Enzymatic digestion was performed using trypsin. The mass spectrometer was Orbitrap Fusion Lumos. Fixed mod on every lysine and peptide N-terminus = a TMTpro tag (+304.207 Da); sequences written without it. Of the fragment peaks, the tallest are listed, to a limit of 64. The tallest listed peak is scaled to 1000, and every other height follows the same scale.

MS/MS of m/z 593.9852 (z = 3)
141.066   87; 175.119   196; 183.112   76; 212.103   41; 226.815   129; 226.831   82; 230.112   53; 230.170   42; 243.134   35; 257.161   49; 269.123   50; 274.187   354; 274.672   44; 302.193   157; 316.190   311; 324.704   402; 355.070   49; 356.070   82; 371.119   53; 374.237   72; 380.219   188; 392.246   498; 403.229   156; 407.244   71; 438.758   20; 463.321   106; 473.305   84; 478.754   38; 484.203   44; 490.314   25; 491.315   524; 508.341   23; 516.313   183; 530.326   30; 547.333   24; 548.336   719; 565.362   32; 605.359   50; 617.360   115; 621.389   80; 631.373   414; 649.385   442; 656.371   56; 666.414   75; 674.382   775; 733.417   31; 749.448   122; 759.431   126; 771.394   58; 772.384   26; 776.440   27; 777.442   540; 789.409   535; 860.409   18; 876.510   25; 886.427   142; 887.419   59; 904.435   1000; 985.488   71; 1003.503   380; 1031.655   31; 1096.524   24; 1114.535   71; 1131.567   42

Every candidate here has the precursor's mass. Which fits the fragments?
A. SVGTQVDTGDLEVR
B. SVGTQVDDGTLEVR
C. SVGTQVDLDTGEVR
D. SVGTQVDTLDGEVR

Option: B; peptide: SVGTQVDDGTLEVR. Looking at matched b and y ions, we get 14 for A, 16 for B, 13 for C and 13 for D.

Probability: 99%
Assigned peaks: y1 (175.119), y2 (274.187), y3 (403.229), y4 (516.313), y5 (617.360), y6 (674.382), y7 (789.409), y8 (904.435), y9 (1003.503), y10 (1131.567), b1 (392.246), b2 (491.315), b3 (548.336), b4 (649.385), b5 (777.442), b6 (876.510), y2-NH3 (257.161), y6-H2O (656.371), y7-H2O (771.394), y7-NH3 (772.384), y8-H2O (886.427), y9-H2O (985.488), y10-NH3 (1114.535), b2-H2O (473.305), b3-H2O (530.326), b4-H2O (631.373), b5-H2O (759.431), a2 (463.321), a4 (621.389), a5 (749.448), internal-TQ-H2O (212.103), internal-TQ (230.112), internal-LE (243.134)